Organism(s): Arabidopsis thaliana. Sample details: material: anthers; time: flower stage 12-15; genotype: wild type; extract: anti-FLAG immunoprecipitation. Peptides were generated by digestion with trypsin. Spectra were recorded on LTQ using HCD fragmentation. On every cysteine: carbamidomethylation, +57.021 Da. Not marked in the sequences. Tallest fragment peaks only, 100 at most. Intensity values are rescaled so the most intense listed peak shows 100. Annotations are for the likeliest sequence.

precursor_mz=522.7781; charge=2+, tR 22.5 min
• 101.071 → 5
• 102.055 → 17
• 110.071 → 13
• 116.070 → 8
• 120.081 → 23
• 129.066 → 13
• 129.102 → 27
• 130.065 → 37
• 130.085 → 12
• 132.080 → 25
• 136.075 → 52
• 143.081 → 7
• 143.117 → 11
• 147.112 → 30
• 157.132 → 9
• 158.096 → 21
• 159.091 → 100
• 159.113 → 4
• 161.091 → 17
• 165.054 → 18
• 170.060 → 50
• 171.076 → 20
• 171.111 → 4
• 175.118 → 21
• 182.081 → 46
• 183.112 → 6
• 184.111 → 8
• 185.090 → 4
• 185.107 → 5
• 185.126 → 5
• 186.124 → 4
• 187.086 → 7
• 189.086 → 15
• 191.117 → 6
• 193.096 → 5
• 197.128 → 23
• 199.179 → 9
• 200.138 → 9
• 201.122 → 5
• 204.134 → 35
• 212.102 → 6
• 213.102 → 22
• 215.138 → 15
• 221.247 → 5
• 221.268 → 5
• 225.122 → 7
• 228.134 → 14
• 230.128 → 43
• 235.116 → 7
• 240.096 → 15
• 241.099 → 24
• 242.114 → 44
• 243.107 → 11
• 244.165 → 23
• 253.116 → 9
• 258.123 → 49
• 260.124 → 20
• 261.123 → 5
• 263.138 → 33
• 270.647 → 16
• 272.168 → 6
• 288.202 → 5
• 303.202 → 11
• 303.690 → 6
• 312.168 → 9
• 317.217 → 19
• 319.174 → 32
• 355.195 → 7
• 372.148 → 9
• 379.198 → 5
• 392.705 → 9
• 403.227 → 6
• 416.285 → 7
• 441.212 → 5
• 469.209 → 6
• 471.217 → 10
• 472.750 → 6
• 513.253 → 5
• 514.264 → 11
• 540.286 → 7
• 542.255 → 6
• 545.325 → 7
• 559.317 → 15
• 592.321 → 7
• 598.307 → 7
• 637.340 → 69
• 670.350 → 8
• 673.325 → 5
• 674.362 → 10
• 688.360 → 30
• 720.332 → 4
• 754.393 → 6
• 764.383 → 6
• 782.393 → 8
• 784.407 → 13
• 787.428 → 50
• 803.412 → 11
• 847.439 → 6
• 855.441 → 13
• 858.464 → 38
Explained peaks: immonium Q (101.071) | immonium E (102.055) | y1-H2O (129.102) | y1-NH3 (130.085) | y1 (147.112) | immonium W (159.091) | y2-H2O (186.124) | y2 (204.134) | a2 (230.128) | b2 (258.123) | y3 (317.217) | int ENQ (372.148) | int VENQ (471.217) | p-NH3 2+ (514.264) | y5 (559.317) | y6-H2O (670.350) | y6 (688.360) | y7 (787.428) | y8 (858.464)
Matches:
  WAVENQIGK [99%]
Mods: none
Matched intensity: 32%
Bond coverage: 7 of 8
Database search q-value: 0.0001
Residues the ladder does not order: N5-Q6